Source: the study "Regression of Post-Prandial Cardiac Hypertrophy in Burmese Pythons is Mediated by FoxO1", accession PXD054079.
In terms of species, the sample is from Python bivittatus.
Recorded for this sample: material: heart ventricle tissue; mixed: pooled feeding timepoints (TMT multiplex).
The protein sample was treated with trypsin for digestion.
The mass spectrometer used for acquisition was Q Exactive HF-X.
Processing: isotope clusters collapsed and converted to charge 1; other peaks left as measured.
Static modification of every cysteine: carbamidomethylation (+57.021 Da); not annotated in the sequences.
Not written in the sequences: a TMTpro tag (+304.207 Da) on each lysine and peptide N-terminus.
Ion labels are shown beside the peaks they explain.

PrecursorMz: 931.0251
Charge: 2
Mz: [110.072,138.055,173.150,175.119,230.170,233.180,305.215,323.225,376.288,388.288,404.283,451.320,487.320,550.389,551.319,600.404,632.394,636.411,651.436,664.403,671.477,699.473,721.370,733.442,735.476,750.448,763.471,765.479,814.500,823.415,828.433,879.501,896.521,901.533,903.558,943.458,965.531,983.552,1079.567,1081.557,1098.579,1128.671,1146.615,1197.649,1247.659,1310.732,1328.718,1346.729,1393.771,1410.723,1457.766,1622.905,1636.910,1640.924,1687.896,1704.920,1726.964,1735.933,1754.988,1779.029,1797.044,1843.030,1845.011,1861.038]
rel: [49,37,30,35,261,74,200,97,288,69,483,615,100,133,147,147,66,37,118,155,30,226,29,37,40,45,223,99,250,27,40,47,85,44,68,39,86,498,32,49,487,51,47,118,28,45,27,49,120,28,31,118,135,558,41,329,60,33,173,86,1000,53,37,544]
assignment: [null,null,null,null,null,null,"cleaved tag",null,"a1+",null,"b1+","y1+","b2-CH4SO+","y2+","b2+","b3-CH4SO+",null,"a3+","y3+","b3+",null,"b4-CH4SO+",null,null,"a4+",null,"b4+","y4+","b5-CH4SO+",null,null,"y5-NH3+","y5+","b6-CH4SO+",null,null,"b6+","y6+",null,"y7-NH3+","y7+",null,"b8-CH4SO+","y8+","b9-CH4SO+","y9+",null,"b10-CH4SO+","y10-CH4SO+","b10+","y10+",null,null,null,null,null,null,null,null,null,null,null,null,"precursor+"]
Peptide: VM(ox)LVN(deam)SMNTVK [0.99]
Molecular formula: C68[13C]14H143N15[15N]4O24S2
Error: +0.6 ppm
Explained intensity: 60%
Cleavages seen: 10 of 10
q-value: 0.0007
Protein: Vinculin (VCL, A0A9F2N7E9)
Position in protein: 189-199
Species: Python bivittatus
Precursor neutral mass: 1860.036 Da